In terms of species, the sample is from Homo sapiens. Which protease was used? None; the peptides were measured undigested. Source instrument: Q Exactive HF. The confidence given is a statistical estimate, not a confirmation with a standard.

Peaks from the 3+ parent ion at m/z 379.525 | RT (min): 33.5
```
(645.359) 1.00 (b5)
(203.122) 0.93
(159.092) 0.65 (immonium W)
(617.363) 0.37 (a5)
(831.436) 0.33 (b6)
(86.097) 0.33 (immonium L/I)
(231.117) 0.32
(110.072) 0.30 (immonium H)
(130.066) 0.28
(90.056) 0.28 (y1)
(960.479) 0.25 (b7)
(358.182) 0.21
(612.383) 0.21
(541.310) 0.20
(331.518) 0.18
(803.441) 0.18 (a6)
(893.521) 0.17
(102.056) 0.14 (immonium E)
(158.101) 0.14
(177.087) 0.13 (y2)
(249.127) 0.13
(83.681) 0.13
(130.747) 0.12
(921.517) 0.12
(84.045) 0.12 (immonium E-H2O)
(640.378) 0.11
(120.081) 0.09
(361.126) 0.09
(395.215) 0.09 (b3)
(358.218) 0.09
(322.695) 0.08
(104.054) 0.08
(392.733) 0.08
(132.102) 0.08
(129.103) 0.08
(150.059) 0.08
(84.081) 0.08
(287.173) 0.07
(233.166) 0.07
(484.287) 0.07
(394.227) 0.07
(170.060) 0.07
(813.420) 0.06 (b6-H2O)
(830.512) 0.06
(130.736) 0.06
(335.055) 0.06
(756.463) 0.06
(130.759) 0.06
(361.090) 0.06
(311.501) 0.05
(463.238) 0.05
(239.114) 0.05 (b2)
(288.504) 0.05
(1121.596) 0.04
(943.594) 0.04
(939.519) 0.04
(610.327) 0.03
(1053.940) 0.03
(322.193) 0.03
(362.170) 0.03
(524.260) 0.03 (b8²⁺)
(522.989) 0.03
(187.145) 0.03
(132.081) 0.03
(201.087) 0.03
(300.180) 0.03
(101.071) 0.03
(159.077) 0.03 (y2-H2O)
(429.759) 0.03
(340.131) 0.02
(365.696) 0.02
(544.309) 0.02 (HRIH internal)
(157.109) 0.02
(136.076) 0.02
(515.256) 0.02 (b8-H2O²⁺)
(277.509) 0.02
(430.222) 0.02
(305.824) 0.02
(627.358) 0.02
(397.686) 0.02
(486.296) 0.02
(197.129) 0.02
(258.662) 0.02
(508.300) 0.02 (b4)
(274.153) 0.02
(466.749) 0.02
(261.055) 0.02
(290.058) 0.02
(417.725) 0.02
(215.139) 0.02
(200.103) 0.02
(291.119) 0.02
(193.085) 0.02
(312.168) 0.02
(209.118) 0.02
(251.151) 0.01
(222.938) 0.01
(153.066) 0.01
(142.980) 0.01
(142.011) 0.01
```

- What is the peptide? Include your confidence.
  THRIHWESA (confident)

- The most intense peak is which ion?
  The ion observed at m/z 645.359 is b5. It represents the first 5 residues (THRIH), charge 1+.